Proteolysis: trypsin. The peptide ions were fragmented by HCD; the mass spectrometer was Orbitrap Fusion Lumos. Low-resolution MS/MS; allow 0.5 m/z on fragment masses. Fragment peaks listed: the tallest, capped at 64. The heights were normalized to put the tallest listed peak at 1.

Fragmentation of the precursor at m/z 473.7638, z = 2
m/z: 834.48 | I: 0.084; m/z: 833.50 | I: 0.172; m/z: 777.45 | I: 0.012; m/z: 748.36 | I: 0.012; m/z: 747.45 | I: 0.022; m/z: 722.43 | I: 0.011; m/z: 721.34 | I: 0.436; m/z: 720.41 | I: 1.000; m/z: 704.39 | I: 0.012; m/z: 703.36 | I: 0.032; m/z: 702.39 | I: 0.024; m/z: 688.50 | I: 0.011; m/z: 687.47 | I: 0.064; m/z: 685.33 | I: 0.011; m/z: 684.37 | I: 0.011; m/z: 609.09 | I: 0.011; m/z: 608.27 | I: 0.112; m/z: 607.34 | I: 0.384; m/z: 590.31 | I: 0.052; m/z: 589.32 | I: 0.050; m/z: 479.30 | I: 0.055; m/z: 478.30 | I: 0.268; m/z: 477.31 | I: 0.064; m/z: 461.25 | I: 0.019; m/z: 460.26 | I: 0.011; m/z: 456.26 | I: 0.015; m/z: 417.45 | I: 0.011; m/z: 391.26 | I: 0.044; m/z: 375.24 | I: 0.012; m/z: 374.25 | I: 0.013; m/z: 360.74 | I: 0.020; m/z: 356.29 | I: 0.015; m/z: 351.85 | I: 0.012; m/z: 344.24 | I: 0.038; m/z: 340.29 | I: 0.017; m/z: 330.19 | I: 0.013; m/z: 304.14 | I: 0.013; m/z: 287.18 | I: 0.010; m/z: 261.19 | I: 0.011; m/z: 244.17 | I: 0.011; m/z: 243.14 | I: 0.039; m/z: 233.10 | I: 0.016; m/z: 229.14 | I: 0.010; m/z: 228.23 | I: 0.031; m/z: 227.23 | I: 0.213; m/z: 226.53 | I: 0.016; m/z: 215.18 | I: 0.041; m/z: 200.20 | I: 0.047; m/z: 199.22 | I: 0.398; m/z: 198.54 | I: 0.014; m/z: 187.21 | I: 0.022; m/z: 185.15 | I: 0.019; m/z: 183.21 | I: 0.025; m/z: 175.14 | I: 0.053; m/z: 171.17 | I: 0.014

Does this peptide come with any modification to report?
No modifications to list.

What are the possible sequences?
LLLESSER
Conf.: 0.99

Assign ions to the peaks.
175.14 [y1], 199.22 [a2], 227.23 [b2], 360.74 [y6^2], 391.26 [y3], 478.30 [y4], 479.30 [y4 iso1], 589.32 [y5-18], 590.31 [y5-17], 607.34 [y5], 608.27 [y5 iso1], 702.39 [y6-18], 703.36 [y6-17], 704.39 [y6-17 iso1], 720.41 [y6], 721.34 [y6 iso1], 833.50 [y7], 834.48 [y7 iso1]

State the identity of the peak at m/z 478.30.
Ion: y4. m/z: 478.30. Corresponds to the last 4 residues (SSER), charge 1+.

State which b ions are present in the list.
b2.